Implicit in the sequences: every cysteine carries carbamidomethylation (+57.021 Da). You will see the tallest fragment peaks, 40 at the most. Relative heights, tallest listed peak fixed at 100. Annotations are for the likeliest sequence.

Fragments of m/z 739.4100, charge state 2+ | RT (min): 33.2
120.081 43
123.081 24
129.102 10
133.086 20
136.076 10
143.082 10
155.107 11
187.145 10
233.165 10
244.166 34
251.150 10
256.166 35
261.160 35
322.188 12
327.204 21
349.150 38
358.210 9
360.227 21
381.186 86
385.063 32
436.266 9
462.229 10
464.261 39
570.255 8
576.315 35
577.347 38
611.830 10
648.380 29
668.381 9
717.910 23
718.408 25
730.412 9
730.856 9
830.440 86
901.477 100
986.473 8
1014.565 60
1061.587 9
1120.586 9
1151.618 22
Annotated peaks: y2 244.166, y3 358.210, y7 830.440, y8 901.477, y9 1014.565, y10 1151.618, y10 2+ 576.315, y11 2+ 611.830, y12 2+ 668.381, b1 143.082, b2 256.166, b3 327.204, b4 464.261, b5 577.347, b6 648.380, y1-H2O 129.102, a4 436.266, precursor-H2O 2+ 730.412, int LF-CO 233.165, int HL 251.150, int LF 261.160, int LAH 322.188, imm(F) 120.081
Ranked matches:
  (carb)-VLAHLAPLFDNPK: 0.99
Elemental formula: C69H108N18O18 | Precursor mass error: -2.3 ppm | Intensity explained: 66% | Cleavages seen: 8 of 12 | Protein match: Integrator complex subunit 3 (INTS3, Q68E01) | Position in protein: 469-481

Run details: Taxonomy: Homo sapiens. Experimental condition: run type: fraction series; strain: HEK293; material: cells; fraction: 08. The digest was prepared with trypsin. Fragmented by HCD.